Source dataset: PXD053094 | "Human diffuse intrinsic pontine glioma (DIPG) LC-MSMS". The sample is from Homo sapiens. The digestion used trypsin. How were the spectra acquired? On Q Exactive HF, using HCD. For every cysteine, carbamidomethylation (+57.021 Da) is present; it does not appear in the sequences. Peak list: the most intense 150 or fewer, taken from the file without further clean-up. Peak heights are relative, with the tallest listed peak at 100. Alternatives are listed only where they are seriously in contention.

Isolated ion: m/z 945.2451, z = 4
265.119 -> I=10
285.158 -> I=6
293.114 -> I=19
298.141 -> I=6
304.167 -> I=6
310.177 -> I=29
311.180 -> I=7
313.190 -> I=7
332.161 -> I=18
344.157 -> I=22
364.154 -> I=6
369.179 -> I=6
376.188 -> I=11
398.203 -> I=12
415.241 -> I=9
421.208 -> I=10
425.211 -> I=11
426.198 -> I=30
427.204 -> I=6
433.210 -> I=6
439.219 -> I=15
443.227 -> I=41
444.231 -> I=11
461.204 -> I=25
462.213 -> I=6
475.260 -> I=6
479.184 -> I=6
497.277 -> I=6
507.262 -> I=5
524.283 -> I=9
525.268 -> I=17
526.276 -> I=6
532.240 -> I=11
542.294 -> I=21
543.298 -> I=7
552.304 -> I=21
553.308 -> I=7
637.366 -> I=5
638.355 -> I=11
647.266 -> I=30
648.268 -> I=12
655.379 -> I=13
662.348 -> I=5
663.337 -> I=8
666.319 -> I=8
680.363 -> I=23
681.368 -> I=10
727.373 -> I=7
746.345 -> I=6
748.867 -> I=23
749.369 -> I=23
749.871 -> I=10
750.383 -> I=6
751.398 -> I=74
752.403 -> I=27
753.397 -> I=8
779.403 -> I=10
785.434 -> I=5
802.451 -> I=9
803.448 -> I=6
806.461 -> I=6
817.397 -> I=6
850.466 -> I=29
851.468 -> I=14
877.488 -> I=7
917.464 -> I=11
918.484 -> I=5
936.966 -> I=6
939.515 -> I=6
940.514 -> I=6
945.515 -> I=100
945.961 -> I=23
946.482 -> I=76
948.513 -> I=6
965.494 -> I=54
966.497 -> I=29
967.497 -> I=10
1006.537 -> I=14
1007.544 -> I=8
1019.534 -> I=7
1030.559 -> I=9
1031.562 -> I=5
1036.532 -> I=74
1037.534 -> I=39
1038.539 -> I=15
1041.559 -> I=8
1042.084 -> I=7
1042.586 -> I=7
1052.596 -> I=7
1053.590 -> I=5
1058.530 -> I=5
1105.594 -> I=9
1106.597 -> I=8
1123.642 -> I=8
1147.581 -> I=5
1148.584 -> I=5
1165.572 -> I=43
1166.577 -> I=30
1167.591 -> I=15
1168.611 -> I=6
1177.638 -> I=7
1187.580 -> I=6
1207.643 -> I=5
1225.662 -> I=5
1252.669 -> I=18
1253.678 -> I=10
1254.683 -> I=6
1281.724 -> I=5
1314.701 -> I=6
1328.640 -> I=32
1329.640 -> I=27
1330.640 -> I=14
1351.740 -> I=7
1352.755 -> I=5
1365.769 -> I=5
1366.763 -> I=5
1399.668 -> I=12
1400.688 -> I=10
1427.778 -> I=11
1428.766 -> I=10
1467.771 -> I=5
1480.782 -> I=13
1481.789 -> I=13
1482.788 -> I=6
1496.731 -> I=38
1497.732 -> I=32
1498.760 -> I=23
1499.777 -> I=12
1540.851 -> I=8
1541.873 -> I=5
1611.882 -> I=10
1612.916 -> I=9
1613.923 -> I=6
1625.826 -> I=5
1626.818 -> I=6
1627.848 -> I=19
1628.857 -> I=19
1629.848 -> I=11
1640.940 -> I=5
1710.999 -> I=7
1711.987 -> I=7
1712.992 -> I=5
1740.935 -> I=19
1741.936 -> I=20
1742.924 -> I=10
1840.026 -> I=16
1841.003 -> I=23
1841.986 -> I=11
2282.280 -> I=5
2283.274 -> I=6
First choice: SAANVVLFDIFVNILTHNLAEPAYEADVAQLEYK - secure, 99%
Modifications: none | Calculated mass: 3776.9301 Da | Matched intensity: 58% | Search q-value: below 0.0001
Interpreted peaks: 265.12 internal YE-CO, 285.16 internal ANV, 293.11 internal YE, 298.14 internal AEP, 310.18 y2, 311.18 y2 isotope, 313.19 internal NVV, 332.16 internal PAY, 344.16 b4, 364.15 internal AYE, 369.18 internal AEPA, 376.19 internal LFD, 421.21 y3-H2O, 425.21 b5-H2O, 426.20 b5-NH3, 427.20 b5-NH3 isotope, 439.22 y3, 443.23 b5, 444.23 b5 isotope, 461.20 internal EPAY, 524.28 b6-H2O, 525.27 b6-NH3, 526.28 b6-NH3 isotope, 532.24 internal PAYEA, 542.29 b6, 543.30 b6 isotope, 552.30 y4, 553.31 y4 isotope, 637.37 b7-H2O, 638.36 b7-NH3, 647.27 internal PAYEAD, 648.27 internal PAYEAD isotope, 655.38 b7, 662.35 y5-H2O, 663.34 y5-NH3, 680.36 y5, 681.37 y5 isotope, 748.87 y13 2+, 749.37 y13 2+ isotope, 749.87 y13 2+ 2nd isotope, 751.40 y6, 752.40 y6 isotope, 802.45 b8, 803.45 b8 isotope, 850.47 y7, 851.47 y7 isotope, 965.49 y8, 966.50 y8 isotope, 967.50 y8 2nd isotope, 1030.56 b10, 1031.56 b10 isotope, 1036.53 y9, 1037.53 y9 isotope, 1038.54 y9 2nd isotope, 1165.57 y10, 1166.58 y10 isotope, 1167.59 y10 2nd isotope, 1177.64 b11, 1225.66 b23 2+, 1328.64 y11, 1329.64 y11 isotope, 1330.64 y11 2nd isotope, 1399.67 y12, 1496.73 y13, 1497.73 y13 isotope